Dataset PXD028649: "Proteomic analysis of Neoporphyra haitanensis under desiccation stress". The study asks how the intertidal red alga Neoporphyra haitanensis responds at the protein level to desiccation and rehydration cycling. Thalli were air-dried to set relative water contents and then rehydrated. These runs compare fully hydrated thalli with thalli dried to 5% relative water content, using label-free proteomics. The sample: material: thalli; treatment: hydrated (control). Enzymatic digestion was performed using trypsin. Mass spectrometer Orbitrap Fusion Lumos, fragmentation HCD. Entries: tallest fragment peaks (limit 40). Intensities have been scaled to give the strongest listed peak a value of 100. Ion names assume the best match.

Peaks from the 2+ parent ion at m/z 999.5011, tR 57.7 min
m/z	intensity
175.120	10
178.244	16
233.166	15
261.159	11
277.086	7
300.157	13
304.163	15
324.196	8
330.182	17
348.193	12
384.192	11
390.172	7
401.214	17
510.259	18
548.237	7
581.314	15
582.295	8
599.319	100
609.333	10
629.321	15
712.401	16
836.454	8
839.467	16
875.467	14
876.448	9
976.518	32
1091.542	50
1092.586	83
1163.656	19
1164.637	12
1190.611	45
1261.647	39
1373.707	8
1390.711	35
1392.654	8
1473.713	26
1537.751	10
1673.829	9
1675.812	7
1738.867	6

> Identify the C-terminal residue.
Arginine [R].

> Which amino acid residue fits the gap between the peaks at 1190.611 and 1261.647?
Delta = 71.036; match: alanine (A) (residue mass 71.037).

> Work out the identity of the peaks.
ion	m/z
y1	175.120
y2	304.163
y3	401.214
y5	599.319
y6	712.401
y7	875.467
y8	976.518
y9	1091.542
y10	1190.611
y11	1261.647
b2	261.159
b3	348.193
y3-NH3	384.192
y5-NH3	582.295
b3-H2O	330.182
a2	233.166
int. M[Oxidation]E	277.086
int. EAV	300.157
int. LM[Oxidation]E	390.172

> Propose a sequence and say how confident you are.
IFSLM[Oxidation]EAVDTYIPTPER
Match probability: 99%

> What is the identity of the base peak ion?
The peak at m/z 599.319 is y5: the last 5 residues (PTPER), charge 1+.

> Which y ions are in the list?
y1, y2, y3, y5, y6, y7, y8, y9, y10 and y11.